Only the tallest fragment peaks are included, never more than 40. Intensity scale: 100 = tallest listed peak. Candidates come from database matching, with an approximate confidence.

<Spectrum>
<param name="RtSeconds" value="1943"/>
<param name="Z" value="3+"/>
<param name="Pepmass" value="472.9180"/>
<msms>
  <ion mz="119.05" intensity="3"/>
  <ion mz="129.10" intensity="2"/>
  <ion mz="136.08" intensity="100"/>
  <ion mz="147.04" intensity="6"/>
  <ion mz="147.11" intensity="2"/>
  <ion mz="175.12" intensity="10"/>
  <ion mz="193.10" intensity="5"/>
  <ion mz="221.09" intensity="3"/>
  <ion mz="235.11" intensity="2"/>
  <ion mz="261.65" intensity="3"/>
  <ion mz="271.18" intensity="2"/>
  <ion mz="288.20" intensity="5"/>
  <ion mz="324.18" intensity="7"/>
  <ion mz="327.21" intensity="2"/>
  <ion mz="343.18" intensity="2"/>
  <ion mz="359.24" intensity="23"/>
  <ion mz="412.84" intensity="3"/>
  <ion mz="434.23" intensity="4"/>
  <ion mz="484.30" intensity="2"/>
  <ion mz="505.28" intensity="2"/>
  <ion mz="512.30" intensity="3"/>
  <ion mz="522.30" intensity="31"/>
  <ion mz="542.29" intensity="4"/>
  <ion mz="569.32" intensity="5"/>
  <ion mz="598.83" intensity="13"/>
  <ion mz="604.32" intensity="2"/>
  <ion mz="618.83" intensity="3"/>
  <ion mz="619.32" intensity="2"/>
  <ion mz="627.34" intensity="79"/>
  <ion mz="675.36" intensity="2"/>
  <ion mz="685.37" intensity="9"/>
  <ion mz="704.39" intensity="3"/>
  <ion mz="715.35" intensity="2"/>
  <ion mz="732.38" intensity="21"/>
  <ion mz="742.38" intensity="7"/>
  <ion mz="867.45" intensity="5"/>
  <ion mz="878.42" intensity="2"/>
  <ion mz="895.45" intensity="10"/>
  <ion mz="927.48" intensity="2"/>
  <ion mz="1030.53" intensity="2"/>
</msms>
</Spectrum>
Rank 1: YGIRNAGYYALR - high
Mods: none
Theoretical neutral mass: 1415.7310 Da
Protein match: Pyruvate dehydrogenase phosphatase regulatory subunit, mitochondrial (PDPR, Q8NCN5)
Organism: Homo sapiens
Neutral mass: 1415.732 Da
Residues whose order the peaks leave open: none
Fragment matches:
imm. Y 136.08
y1 175.12
a2 193.10
b2 221.09
internal-YA 235.11
y4 2+ 261.65
y2-NH3 271.18
y2 288.20
internal-GIR 327.21
y5 2+ 343.18
y3 359.24
y4-NH3 505.28
y4 522.30
y9 2+ 542.29
y10 2+ 598.83
b5 604.32
y11-NH3 2+ 618.83
y11 2+ 627.34
b6 675.36
y5 685.37
a7 704.39
b7-NH3 715.35
b7 732.38
y6 742.38
a8 867.45
b8-NH3 878.42
b8 895.45
y8 927.48

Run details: The specimen is from Homo sapiens. The protein sample was treated with trypsin for digestion. Fragmentation technique: HCD.